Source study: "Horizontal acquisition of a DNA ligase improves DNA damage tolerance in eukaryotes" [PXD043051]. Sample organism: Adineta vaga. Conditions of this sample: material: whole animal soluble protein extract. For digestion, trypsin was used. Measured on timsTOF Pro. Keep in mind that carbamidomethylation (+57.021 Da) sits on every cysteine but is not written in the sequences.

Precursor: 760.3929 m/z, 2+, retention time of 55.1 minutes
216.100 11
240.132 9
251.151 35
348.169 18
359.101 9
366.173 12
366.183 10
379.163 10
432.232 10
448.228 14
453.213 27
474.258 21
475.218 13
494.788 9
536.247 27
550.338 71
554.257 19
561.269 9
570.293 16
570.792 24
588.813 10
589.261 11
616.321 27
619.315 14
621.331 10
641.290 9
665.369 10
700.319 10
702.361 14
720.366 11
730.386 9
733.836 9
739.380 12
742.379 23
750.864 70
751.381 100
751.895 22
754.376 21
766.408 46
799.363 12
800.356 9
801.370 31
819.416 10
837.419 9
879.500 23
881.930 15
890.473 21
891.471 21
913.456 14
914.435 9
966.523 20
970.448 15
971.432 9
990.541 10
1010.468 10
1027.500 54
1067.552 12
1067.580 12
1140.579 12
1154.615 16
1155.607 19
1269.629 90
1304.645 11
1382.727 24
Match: HLDSTSITDVLYR 99%
Calculated monoisotopic mass: 1518.7678 Da; Mass error: +2.3 ppm; Cleavages seen: 9 of 12; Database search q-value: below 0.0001; Observed mass: 1518.771 Da; Order not fixed by the main ion series: V10-R13
Fragment assignments: 251.151 = b2, 348.169 = b3-H2O, 366.173 = b3, 453.213 = b4, 536.247 = b5-H2O, 550.338 = y4, 554.257 = b5, 641.290 = b6, 665.369 = y5, 751.381 = parent-H2O^2+, 754.376 = b7, 766.408 = y6, 837.419 = b8-H2O, 879.500 = y7, 966.523 = y8, 970.448 = b9, 1067.580 = y9, 1154.615 = y10, 1269.629 = y11, 1382.727 = y12